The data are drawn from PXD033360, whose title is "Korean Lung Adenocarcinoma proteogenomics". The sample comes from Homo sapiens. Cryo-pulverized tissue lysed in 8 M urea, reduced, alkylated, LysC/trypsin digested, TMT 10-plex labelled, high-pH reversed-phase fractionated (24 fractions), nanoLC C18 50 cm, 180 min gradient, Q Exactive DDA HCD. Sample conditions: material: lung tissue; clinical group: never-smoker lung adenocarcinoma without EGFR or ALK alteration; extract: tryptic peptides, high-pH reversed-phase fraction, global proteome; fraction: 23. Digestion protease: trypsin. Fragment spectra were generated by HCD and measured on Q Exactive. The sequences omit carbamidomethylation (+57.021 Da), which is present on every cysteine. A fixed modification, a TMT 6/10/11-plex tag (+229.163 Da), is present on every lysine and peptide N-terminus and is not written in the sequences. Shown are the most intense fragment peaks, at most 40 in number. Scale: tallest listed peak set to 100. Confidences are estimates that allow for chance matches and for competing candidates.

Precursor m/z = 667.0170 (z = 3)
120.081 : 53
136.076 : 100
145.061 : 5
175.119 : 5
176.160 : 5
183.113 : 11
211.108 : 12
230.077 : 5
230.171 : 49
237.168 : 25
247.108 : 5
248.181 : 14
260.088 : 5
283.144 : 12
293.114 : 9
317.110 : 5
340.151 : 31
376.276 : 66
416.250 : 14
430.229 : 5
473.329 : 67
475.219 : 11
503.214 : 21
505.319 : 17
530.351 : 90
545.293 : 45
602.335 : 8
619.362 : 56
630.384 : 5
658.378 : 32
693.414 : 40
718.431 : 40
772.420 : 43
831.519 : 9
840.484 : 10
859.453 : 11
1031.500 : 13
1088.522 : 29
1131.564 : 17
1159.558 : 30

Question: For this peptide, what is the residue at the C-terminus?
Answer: Residue: lysine (K).

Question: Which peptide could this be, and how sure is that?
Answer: WELNSGDGAFYGPK [0.99]

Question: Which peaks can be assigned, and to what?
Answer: 120.081 (immonium F), 136.076 (immonium Y), 145.061 (int SG), 230.077 (int GDG), 230.171 (whole tag), 237.168 (y2++), 260.088 (int SGD), 317.110 (int SGDG), 376.276 (y1+), 416.250 (b1+), 473.329 (y2+), 530.351 (y3+), 545.293 (b2+), 630.384 (a3+), 658.378 (b3+), 693.414 (y4+), 772.420 (b4+), 840.484 (y5+), 859.453 (b5+), 1031.500 (b7+), 1088.522 (b8+), 1131.564 (a9+), 1159.558 (b9+)

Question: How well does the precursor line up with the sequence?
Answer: The m/z calculates to 667.0157, so the error is +1.9 ppm.

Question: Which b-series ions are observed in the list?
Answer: b1, b2, b3, b4, b5, b7, b8 and b9.